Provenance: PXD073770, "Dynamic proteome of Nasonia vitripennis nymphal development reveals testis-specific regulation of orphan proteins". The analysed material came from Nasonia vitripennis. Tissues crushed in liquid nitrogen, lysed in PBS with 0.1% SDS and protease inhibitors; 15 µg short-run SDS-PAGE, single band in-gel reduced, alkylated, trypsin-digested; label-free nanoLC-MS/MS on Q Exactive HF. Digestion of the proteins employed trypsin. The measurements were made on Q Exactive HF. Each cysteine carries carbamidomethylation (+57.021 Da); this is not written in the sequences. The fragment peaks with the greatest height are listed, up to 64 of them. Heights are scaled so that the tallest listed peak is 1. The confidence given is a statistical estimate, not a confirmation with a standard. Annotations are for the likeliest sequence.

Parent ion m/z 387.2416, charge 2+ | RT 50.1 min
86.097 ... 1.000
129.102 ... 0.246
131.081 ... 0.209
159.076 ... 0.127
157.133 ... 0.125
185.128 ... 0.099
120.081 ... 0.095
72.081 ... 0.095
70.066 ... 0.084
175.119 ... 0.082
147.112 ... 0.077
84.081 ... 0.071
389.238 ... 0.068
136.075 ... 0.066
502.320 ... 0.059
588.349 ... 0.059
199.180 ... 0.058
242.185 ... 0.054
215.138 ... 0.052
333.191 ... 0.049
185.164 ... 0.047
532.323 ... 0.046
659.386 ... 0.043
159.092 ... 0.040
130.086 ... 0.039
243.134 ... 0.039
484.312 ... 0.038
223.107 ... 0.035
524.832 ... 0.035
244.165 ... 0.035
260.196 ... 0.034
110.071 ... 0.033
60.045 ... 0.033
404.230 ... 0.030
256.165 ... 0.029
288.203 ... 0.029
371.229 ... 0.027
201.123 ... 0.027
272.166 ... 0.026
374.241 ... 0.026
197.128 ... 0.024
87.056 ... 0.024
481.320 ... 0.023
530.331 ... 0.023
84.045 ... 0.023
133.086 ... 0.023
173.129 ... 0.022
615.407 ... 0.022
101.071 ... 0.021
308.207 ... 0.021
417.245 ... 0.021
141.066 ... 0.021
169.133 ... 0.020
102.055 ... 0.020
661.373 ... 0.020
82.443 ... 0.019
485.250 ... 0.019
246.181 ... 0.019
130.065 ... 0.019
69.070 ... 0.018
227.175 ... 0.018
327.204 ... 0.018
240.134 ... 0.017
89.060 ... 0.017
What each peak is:
60.045  a1
84.045  Imm-E-H2O
84.081  Imm-K-NH3
86.097  Imm-L/I
102.055  Imm-E
131.081  a2
141.066  b2-H2O
157.133  int AL-CO
159.076  b2
185.128  int AL
199.180  int LL-CO
227.175  int LL
242.185  int LK
243.134  y2-H2O
244.165  a3
308.207  y5++
371.229  y3-H2O
389.238  y3
484.312  y4-H2O
502.320  y4
615.407  y5
Proposed sequence: SALLKEL
Match probability: 95%
Mods: none; Chemical formula: C35H64N8O11; Calculated mass: 772.4695 Da; Mass error: -1.0 ppm; Matched intensity: 55%; Precursor neutral mass: 772.469 Da; Stretches of unproven order: S1-A2, K5-L7